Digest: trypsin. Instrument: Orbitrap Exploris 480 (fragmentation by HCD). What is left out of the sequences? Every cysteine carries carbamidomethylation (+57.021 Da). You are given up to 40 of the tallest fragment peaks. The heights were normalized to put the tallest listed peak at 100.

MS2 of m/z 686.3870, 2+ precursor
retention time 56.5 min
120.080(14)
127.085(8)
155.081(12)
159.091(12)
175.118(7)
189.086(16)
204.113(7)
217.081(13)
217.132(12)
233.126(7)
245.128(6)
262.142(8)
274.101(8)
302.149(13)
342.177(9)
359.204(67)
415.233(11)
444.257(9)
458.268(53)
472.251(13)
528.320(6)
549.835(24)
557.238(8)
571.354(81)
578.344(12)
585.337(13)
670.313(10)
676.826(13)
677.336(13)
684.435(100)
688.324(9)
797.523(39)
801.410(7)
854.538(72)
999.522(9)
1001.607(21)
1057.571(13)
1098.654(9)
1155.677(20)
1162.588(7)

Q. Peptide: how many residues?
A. Number of residues: 13.

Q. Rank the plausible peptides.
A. SEGPFGLIIVPSR
Posterior probability: 0.99

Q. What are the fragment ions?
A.
- 120.080: imm F
- 127.085: int GP-CO
- 155.081: int GP
- 175.118: y1
- 189.086: a2
- 217.081: b2
- 217.132: int PF-CO
- 245.128: int PF
- 274.101: b3
- 302.149: int GPF
- 342.177: y3-NH3
- 359.204: y3
- 415.233: int PFGL
- 458.268: y4
- 549.835: y10++
- 557.238: b6-H2O
- 571.354: y5
- 578.344: y11++
- 670.313: b7-H2O
- 684.435: y6
- 688.324: b7
- 797.523: y7
- 801.410: b8
- 854.538: y8
- 1001.607: y9
- 1098.654: y10
- 1155.677: y11

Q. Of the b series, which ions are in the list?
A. b2, b3, b7 and b8.

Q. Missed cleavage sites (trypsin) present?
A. Missed cleavages: none.

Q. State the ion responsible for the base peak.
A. Identity of m/z 684.435: y6 - the last 6 residues (IIVPSR), charge 1+.

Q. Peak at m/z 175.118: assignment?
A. The annotation at m/z 175.118 is y1, which stands for the last residue (R), charge 1+.